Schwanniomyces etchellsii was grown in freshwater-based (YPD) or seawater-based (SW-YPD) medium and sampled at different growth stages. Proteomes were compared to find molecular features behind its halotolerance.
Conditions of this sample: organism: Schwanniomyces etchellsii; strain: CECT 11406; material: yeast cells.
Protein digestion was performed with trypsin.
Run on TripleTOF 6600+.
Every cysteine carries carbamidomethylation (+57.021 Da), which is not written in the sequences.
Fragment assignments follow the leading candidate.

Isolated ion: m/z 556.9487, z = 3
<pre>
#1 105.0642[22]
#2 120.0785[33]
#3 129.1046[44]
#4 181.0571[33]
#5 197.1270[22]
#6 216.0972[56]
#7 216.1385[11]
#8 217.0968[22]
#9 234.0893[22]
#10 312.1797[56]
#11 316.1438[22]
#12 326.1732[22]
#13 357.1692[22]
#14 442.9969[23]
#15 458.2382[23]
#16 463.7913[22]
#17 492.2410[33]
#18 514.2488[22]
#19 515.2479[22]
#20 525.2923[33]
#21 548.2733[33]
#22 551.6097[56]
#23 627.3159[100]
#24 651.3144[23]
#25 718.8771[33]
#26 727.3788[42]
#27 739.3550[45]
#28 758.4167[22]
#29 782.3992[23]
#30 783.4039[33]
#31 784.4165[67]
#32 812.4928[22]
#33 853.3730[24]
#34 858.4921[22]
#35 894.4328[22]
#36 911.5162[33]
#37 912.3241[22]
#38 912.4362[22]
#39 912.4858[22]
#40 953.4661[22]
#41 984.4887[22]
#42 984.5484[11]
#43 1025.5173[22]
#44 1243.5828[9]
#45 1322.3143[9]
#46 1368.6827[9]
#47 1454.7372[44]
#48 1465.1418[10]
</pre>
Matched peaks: 627.3159: y5, 216.0972: b2, 312.1797: y2, 739.3550: b14-NH3^2, 727.3788: y13^2, 492.2410: y9^2, 783.4039: y7, 782.3992: y14-H2O^2, 894.4328: y8-H2O, 912.4362: y8
Interpretation: SQQQITAEGVISDHR - 90%
Mods: none | Elemental formula: C68H113N23O26 | Error: +0.9 ppm | Cleavages seen: 6 of 14 | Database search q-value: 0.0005